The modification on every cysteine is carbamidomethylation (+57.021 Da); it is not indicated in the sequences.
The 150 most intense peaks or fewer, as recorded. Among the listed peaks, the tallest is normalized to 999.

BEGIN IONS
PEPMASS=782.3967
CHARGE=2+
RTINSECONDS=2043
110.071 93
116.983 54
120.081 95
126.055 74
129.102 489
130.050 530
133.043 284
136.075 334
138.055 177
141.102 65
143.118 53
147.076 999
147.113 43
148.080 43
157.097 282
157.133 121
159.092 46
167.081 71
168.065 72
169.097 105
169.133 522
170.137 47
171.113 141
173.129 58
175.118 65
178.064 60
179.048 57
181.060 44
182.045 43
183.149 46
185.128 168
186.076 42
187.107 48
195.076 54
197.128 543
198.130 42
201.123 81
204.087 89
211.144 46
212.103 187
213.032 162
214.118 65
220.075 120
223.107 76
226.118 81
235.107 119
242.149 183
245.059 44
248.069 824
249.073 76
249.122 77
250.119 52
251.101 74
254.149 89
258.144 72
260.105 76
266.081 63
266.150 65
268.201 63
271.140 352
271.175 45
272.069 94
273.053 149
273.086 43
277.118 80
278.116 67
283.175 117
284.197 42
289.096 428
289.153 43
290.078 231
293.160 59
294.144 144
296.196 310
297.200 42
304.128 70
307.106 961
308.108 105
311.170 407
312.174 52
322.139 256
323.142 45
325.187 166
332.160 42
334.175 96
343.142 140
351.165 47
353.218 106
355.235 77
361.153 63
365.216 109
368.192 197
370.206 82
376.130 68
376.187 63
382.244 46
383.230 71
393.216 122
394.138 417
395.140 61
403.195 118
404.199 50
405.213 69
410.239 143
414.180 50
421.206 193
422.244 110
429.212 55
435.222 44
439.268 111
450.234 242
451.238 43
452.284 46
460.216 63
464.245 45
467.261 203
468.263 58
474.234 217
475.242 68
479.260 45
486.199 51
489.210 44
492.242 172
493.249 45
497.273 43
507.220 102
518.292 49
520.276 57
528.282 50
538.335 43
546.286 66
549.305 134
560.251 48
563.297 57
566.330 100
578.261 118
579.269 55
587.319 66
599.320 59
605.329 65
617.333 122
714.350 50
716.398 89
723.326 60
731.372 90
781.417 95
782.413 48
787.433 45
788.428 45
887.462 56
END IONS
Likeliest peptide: GVNPVVSYAVALSCQ
Match confidence: 0.99
Next best: nothing close
Modifications: only the fixed ones
Chemical formula: C68H110N18O22S
Error: +1.6 ppm
Intensity explained: 50%
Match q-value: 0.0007
Specificity: one end was not made by the enzyme
Order not fixed by the main ion series: G1-V2, S7-A9
Fragment ions:
y1	147.08
y2	307.11
y3	394.14
y4	507.22
y5	578.26
b2	157.10
b3	271.14
b4	368.19
b5	467.26
b6	566.33
b9	887.46
y1-NH3	130.05
y2-H2O	289.10
y2-NH3	290.08
y3-H2O	376.13
y4-H2O	489.21
y5-H2O	560.25
b4-NH3	351.17
b5-NH3	450.23
b6-NH3	549.31
a2	129.10
a5	439.27
a6	538.34
internal AVA	242.15
internal VAL	284.20
internal PVV	296.20
internal SYA-H2O	304.13
internal VNP	311.17
internal SYA	322.14
internal YAV	334.18
internal LSC-H2O	343.14
internal AVAL	355.24
internal LSC	361.15
internal PVVS	383.23
internal YAVA	405.21
internal VNPV	410.24
internal VSYA	421.21
internal PVVSYA	617.33
imm. C(cam)	133.04
imm. Y	136.08
y1 isotope	148.08
internal PVV isotope	297.20
y2 isotope	308.11
internal VNP isotope	312.17
internal SYA isotope	323.14
y3 isotope	395.14
b5-NH3 isotope	451.24
b5 isotope	468.26
y5 isotope	579.27

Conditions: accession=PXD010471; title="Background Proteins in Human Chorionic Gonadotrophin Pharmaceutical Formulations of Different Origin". The biological source of the sample is Homo sapiens. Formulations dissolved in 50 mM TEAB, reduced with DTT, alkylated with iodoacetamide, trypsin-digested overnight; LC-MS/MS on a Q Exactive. The peptides come from proteins digested with trypsin. Measured on Q Exactive (HCD).